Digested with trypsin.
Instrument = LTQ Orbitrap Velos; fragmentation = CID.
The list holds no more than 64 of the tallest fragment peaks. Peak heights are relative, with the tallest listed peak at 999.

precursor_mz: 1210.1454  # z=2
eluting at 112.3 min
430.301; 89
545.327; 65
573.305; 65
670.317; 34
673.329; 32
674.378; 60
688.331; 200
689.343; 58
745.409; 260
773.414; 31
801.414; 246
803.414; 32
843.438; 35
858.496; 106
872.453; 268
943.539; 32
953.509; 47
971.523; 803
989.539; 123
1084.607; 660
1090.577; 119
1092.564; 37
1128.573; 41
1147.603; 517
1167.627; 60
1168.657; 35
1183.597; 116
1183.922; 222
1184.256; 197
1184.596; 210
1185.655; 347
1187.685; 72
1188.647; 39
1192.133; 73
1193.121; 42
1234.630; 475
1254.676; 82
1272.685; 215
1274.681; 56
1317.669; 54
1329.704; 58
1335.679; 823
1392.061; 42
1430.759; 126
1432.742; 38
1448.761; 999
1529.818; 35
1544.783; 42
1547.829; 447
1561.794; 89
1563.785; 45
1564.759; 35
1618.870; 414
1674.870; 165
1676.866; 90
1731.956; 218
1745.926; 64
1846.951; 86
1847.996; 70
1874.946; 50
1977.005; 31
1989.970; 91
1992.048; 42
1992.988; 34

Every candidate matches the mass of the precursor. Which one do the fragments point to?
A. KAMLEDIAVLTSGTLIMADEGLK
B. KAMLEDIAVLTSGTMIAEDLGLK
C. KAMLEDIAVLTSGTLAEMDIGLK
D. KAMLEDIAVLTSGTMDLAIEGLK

B
Matched b and y ion counts: 20 for A, 29 for B, 24 for C and 22 for D.

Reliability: 0.99
Fragment annotation:
m/z 430.301: y4+
m/z 545.327: y5+
m/z 573.305: b5+
m/z 670.317: b6-H2O+
m/z 674.378: y6+
m/z 688.331: b6+
m/z 745.409: y7+
m/z 801.414: b7+
m/z 858.496: y8+
m/z 872.453: b8+
m/z 953.509: b9-H2O+
m/z 971.523: b9+
m/z 989.539: y9+
m/z 1084.607: b10+
m/z 1090.577: y10+
m/z 1128.573: b22-NH3++
m/z 1147.603: y11+
m/z 1185.655: b11+
m/z 1234.630: y12+
m/z 1254.676: b12-H2O+
m/z 1272.685: b12+
m/z 1317.669: y13-H2O+
m/z 1329.704: b13+
m/z 1335.679: y13+
m/z 1430.759: b14+
m/z 1448.761: y14+
m/z 1529.818: y15-H2O+
m/z 1544.783: b15-NH3+
m/z 1547.829: y15+
m/z 1561.794: b15+
m/z 1618.870: y16+
m/z 1674.870: b16+
m/z 1731.956: y17+
m/z 1745.926: b17+
m/z 1846.951: a18+
m/z 1874.946: b18+
m/z 1989.970: b19+